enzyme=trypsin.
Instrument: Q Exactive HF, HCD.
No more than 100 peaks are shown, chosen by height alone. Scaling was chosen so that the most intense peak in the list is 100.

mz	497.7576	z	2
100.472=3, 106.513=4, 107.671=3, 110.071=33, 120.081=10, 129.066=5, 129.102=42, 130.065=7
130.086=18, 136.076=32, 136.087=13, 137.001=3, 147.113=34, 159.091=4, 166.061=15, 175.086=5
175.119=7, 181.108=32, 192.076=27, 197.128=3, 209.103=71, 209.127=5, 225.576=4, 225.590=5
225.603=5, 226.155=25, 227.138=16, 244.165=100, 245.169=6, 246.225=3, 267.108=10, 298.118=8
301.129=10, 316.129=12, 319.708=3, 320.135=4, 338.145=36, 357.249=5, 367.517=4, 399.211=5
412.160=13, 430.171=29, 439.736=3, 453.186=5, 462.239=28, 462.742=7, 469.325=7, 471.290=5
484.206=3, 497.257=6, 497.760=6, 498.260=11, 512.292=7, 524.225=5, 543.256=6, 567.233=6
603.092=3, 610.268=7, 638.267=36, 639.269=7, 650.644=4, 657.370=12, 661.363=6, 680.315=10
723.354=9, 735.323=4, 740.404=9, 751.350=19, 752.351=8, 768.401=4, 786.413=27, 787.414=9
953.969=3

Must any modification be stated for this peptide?
No reportable modification.

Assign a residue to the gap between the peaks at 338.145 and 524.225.
They sit 186.080 apart, and that matches tryptophan (W) (residue mass 186.079).

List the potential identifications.
AHEWNIPK
Estimated probability: 0.99
Other contenders: none

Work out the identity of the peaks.
imm. H 110.071, y1-H2O 129.102, y1-NH3 130.086, y1 147.113, imm. W 159.091, a2 181.108, b2 209.103, y2-H2O 226.155, y2-NH3 227.138, y2 244.165, y2 iso1 245.169, HE internal 267.108, EW-H2O internal 298.118, WN internal 301.129, EW internal 316.129, b3-H2O 320.135, b3 338.145, y3 357.249, EWN-H2O internal 412.160, EWN internal 430.171, HEW internal 453.186, y7++ 462.239, y7++ iso1 462.742, y4 471.290, prec++ 497.760, b4 524.225, EWNI internal 543.256, HEWN internal 567.233, a5 610.268, b5 638.267, b5 iso1 639.269, y5 657.370, a6 723.354, b6 751.350, b6 iso1 752.351, y6-H2O 768.401, y6 786.413, y6 iso1 787.414

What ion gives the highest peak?
Ion y2 is the peak at m/z 244.165: the last 2 residues (PK), charge 1+.

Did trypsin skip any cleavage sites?
No missed sites.

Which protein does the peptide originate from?
Photosynthetic NDH subunit of subcomplex B 3, chloroplastic (PNSB3, Q9LU21, Arabidopsis thaliana), residues 185 to 192 (shared; other genes: 2).